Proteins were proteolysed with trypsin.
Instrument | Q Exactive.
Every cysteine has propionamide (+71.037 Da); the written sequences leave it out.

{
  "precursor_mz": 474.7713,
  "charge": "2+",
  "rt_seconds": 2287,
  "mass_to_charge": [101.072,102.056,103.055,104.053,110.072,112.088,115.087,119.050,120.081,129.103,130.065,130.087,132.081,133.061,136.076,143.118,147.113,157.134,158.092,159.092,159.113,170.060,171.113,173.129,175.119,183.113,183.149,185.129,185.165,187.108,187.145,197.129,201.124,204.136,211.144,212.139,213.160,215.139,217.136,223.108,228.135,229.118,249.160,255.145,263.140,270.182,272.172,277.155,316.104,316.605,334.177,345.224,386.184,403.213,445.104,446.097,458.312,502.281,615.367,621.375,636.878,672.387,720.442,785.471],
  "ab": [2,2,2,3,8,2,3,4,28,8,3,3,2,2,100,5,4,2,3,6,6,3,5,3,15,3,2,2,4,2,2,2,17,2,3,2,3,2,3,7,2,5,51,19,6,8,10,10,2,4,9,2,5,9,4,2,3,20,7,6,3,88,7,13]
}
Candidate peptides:
* YLGLVMPR: 95%
Modified residues: none
Molecular formula: C44H73N11O10S
Theoretical neutral mass: 947.5263 Da
Cleavages seen: 7 of 7
Order not fixed by the main ion series: none
Fragment ions:
* 136.076 = immonium Y
* 672.387 = y6
* 249.160 = a2
* 502.281 = y4
* 255.145 = y2-NH3
* 175.119 = y1
* 785.471 = y7
* 277.155 = b2
* 272.172 = y2
* 403.213 = y3
* 334.177 = b3
* 270.182 = internal-GLV
* 615.367 = y5
* 143.118 = internal-LG-CO
* 171.113 = internal-LG
* 386.184 = y3-NH3
* 185.165 = internal-LV-CO
* 104.053 = immonium M
* 213.160 = internal-LV
* 158.092 = y1-NH3
* 112.088 = immonium R-NH3